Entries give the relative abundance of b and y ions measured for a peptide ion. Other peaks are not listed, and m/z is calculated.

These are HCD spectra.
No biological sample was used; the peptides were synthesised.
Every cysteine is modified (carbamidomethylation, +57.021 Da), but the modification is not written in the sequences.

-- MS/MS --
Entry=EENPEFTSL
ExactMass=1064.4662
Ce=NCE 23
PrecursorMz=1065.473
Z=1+
#peak_mz	rel_int (%)	annotation
373.135	9	b(3)
467.250	4	y(4)
470.188	3	b(4)
599.231	27	b(5)
693.345	100	y(6)
746.299	64	b(6)
807.388	22	y(7)
847.347	69	b(7)
934.379	21	b(8)

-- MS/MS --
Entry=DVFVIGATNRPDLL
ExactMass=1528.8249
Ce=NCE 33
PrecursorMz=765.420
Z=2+
#peak_mz	rel_int (%)	annotation
132.102	12	y(1)
215.103	44	b(2)
245.186	13	y(2)
362.171	100	b(3)
457.266	6	y(4)
461.239	36	b(4)
535.304	4	y(10)^2+
613.367	7	y(5)
631.345	3	b(6)
643.330	5	b(12)^2+
727.410	10	y(6)
828.457	17	y(7)
899.495	14	y(8)
956.516	78	y(9)
1069.600	51	y(10)
1168.668	10	y(11)
1285.654	4	b(12)

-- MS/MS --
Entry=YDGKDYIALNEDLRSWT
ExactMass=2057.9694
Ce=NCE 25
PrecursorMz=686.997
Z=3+
#peak_mz	rel_int (%)	annotation
120.066	35	y(1)
279.098	17	b(2)
290.124	1	b(5)^2+
306.145	7	y(2)
393.177	4	y(3)
428.198	6	b(7)^2+
453.719	2	y(7)^2+
463.716	26	b(8)^2+
464.214	15	b(4)
510.741	12	y(8)^2+
520.258	14	b(9)^2+
549.278	24	y(4)
567.283	14	y(9)^2+
577.280	15	b(10)^2+
579.241	5	b(5)
602.801	3	y(10)^2+
641.801	12	b(11)^2+
659.344	4	y(11)^2+
662.362	26	y(5)
699.315	4	b(12)^2+
742.304	18	b(6)
777.389	50	y(6)
833.907	20	b(14)^2+
855.388	35	b(7)
877.423	25	b(15)^2+
890.947	6	y(15)^2+
906.432	41	y(7)
926.425	100	b(8)
948.460	8	y(16)^2+
970.463	20	b(16)^2+
1020.474	68	y(8)
1039.510	26	b(9)
1133.559	12	y(9)
1153.552	3	b(10)
1204.596	6	y(10)
1397.622	2	b(12)

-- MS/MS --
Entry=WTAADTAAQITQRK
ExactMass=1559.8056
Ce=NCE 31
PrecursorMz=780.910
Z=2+
#peak_mz	rel_int (%)	annotation
147.113	25	y(1)
288.134	47	b(2)
303.214	9	y(2)
430.208	15	b(4)
431.272	16	y(3)
508.796	14	y(9)^2+
532.320	52	y(4)
545.235	11	b(5)
566.309	13	y(10)^2+
601.828	31	y(11)^2+
637.347	81	y(12)^2+
645.404	33	y(5)
687.870	61	y(13)^2+
707.857	9	b(13)^2+
773.463	50	y(6)
844.500	71	y(7)
915.537	65	y(8)
1016.585	74	y(9)
1131.612	75	y(10)
1202.649	68	y(11)
1273.686	100	y(12)
1374.734	17	y(13)
1414.707	6	b(13)

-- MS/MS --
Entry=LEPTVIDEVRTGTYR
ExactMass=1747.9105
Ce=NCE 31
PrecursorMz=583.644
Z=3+
#peak_mz	rel_int (%)	annotation
175.119	6	y(1)
243.134	34	b(2)
426.738	18	y(7)^2+
491.259	19	y(8)^2+
496.251	1	y(4)
548.773	15	y(9)^2+
597.299	2	y(5)
605.315	34	y(10)^2+
654.849	43	y(11)^2+
655.851	6	b(12)^2+
705.373	45	y(12)^2+
706.375	7	b(13)^2+
753.899	100	y(13)^2+
818.420	2	y(14)^2+

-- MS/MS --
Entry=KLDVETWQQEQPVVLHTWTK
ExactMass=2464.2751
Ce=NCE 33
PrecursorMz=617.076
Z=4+
#peak_mz	rel_int (%)	annotation
147.113	23	y(1)
242.186	8	b(2)
248.160	25	y(2)
336.677	4	y(5)^2+
357.213	17	b(3)
393.219	8	y(6)^2+
434.240	25	y(3)
436.729	13	b(7)^2+
442.753	13	y(7)^2+
456.282	26	b(4)
500.759	2	b(8)^2+
535.287	42	y(4)
540.814	96	y(9)^2+
585.324	42	b(5)
604.843	2	y(10)^2+
644.339	4	b(16)^3+
669.364	23	y(11)^2+
672.346	62	y(5)
686.372	100	b(6)
733.394	15	y(12)^2+
785.430	68	y(6)
797.423	4	y(13)^2+
872.451	51	b(7)
884.499	72	y(7)
890.462	4	y(14)^2+
983.567	21	y(8)
1000.510	17	b(8)
1080.620	91	y(9)
1128.568	4	b(9)
1208.679	6	y(10)

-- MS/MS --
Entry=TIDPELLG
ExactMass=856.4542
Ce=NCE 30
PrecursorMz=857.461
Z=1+
#peak_mz	rel_int (%)	annotation
215.139	32	b(2)
302.207	12	y(3)
330.166	62	b(3)
427.219	28	b(4)
528.303	78	y(5)
556.261	62	b(5)
669.345	100	b(6)
782.429	36	b(7)

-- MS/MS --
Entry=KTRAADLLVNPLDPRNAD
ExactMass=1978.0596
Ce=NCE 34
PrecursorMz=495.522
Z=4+
#peak_mz	rel_int (%)	annotation
134.045	3	y(1)
286.643	5	y(5)^2+
322.180	2	b(6)^2+
378.722	10	b(7)^2+
435.264	38	b(8)^2+
449.225	6	y(8)^2+
475.226	1	y(4)
484.798	31	b(9)^2+
528.325	2	b(5)
541.819	46	b(10)^2+
572.279	100	y(5)
590.346	2	b(11)^2+
643.352	3	b(6)
687.306	12	y(6)
756.436	5	b(7)
800.390	1	y(7)
869.520	6	b(8)
897.442	2	y(8)
968.589	2	b(9)

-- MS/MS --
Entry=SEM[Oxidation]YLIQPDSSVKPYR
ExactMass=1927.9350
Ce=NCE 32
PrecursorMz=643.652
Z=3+
#peak_mz	rel_int (%)	annotation
175.119	13	y(1)
217.082	26	b(2)
338.182	2	y(2)
364.117	40	b(3)
375.219	2	y(6)^2+
418.735	20	y(7)^2+
435.235	34	y(3)
476.248	4	y(8)^2+
524.775	100	y(9)^2+
527.181	14	b(4)
563.330	16	y(4)
588.804	15	y(10)^2+
640.265	10	b(5)
645.346	26	y(11)^2+
662.398	7	y(5)
701.888	19	y(12)^2+
749.430	6	y(6)
753.349	2	b(6)
783.420	13	y(13)^2+
836.462	17	y(7)
856.937	4	y(14)^2+
951.489	7	y(8)
1048.542	84	y(9)
1176.601	10	y(10)
1289.685	5	y(11)

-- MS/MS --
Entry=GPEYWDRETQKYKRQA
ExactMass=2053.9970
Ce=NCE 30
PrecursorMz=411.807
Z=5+
#peak_mz	rel_int (%)	annotation
155.081	20	b(2)
284.124	9	b(3)
333.190	16	y(5)^2+
341.530	2	y(8)^3+
374.215	9	y(3)
436.577	19	y(10)^3+
461.267	2	y(7)^2+
474.920	100	y(11)^3+
502.310	27	y(4)
511.791	6	y(8)^2+
536.946	99	y(12)^3+
576.312	3	y(9)^2+
591.301	18	y(13)^3+
634.315	6	y(14)^3+
654.363	2	y(10)^2+
665.373	32	y(5)
711.876	4	y(11)^2+
793.468	6	y(6)
804.916	2	y(12)^2+

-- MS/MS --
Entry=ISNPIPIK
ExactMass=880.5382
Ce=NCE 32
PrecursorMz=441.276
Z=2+
#peak_mz	rel_int (%)	annotation
147.113	13	y(1)
201.123	14	b(2)
260.197	3	y(2)
284.197	7	y(5)^2+
357.250	100	y(3)
412.219	7	b(4)
470.334	5	y(4)
567.386	26	y(5)
622.356	1	b(6)
681.429	16	y(6)
768.461	42	y(7)

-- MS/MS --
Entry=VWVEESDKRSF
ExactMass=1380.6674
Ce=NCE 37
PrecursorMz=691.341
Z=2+
#peak_mz	rel_int (%)	annotation
166.086	47	y(1)
253.118	4	y(2)
286.155	83	b(2)
370.190	2	y(6)^2+
385.223	4	b(3)
409.219	9	y(3)
499.233	7	y(8)^2+
537.314	100	y(4)
548.767	8	y(9)^2+
641.807	6	y(10)^2+
652.341	7	y(5)
739.373	27	y(6)
868.416	36	y(7)
997.458	75	y(8)
1096.527	97	y(9)
1282.606	8	y(10)

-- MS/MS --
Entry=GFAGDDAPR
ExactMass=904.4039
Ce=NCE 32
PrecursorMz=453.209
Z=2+
#peak_mz	rel_int (%)	annotation
175.119	9	y(1)
205.097	44	b(2)
272.172	10	y(2)
276.134	6	b(3)
343.209	39	y(3)
458.236	34	y(4)
573.263	18	y(5)
630.284	77	y(6)
701.321	100	y(7)

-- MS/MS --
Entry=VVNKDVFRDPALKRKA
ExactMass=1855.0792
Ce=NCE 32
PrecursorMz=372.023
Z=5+
#peak_mz	rel_int (%)	annotation
374.251	54	y(3)
392.264	100	y(7)^2+
502.346	38	y(4)
515.307	15	y(13)^3+
553.321	15	y(14)^3+
601.362	15	y(10)^2+
615.430	23	y(5)
650.896	23	y(11)^2+
686.467	8	y(6)
708.410	38	y(12)^2+
783.520	15	y(7)